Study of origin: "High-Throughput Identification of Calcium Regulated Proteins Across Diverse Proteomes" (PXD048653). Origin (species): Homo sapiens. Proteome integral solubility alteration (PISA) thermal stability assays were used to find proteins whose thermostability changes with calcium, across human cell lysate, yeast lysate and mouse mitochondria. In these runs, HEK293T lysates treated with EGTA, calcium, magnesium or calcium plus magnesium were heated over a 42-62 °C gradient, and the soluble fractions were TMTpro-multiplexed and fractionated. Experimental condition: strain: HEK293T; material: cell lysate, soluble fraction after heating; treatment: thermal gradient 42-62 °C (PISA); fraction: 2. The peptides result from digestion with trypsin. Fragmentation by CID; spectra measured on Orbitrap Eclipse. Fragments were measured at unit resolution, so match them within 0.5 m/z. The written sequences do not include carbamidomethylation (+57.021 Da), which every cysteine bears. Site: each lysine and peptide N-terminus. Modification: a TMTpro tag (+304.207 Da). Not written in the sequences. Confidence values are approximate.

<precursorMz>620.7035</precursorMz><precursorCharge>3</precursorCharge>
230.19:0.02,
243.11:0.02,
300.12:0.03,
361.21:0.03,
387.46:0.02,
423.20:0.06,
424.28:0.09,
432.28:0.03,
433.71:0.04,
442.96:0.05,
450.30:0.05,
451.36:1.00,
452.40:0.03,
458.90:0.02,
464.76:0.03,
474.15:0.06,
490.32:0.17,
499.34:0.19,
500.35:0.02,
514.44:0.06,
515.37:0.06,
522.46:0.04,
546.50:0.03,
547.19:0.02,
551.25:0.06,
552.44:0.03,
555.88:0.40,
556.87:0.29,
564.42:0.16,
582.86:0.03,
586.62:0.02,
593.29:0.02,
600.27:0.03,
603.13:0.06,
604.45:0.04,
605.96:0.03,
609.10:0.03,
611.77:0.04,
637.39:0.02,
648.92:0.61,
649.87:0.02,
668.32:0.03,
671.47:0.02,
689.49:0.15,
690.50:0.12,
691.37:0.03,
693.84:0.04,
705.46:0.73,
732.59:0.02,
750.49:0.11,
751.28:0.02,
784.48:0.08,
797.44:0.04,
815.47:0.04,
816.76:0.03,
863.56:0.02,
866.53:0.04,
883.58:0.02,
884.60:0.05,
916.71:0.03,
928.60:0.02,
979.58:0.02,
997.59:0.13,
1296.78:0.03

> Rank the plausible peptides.
- TYVESILEGIK - 0.99

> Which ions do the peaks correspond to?
432.28 y5(2+) | 442.96 b5(2+) | 451.36 y1 | 452.40 y1 isotope | 490.32 b6-H2O(2+) | 499.34 b6(2+) | 546.50 y2-H2O | 555.88 b7(2+) | 564.42 y2 | 604.45 y3-NH3 | 648.92 b9(2+) | 668.32 b3 | 705.46 b10(2+) | 732.59 y4-H2O | 750.49 y4 | 797.44 b4 | 863.56 y5 | 866.53 b5-H2O | 884.60 b5 | 979.58 b6-H2O | 997.59 b6 | 1296.78 b9

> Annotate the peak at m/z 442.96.
The m/z 442.96 peak is b5(2+), meaning the first 5 residues (TYVES), charge 2+.

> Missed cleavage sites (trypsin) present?
Missed sites: 0.

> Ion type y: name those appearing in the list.
y1, y2, y4 and y5.